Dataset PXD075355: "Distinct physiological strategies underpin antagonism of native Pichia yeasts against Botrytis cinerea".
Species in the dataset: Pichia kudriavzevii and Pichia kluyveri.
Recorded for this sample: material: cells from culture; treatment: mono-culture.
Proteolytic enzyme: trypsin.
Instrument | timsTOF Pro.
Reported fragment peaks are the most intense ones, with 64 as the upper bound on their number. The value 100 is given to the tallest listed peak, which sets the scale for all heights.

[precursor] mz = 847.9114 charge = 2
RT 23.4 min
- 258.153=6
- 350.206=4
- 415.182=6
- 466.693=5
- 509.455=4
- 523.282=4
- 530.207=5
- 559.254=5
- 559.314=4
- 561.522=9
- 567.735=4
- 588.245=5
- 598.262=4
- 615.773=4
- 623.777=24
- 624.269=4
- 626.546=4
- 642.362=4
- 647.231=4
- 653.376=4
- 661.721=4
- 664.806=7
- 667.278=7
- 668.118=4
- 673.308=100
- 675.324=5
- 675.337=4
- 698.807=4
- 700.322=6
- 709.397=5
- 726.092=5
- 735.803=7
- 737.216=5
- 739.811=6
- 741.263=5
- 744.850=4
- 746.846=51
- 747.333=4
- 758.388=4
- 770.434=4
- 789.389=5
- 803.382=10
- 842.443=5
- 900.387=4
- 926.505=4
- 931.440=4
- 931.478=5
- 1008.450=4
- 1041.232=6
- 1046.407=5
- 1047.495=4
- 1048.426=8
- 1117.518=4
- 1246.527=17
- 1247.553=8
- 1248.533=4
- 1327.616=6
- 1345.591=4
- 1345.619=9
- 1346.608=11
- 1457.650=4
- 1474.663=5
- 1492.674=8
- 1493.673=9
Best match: ISVTGTQDEDAEVFIA
Conf.: 0.90
Mods: none
Calculated mass: 1693.8047 Da
Error: +2.1 ppm
Share of listed intensity explained: 15%
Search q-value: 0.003
Protein: Uncharacterized protein (DAPK24_051880, A0AAV5RB62)
Position in protein: 149-164
Organism: Pichia kluyveri
Measured neutral mass: 1693.808 Da
Specificity: one end was not made by the enzyme
Peak assignments: 350.21: y3 | 1008.45: y9 | 559.31: b6 | 931.44: b9 | 1117.52: b11 | 1246.53: b12 | 1345.62: b13 | 1492.67: b14 | 1327.62: b13-H2O | 1474.66: b14-H2O | 1493.67: b14 iso1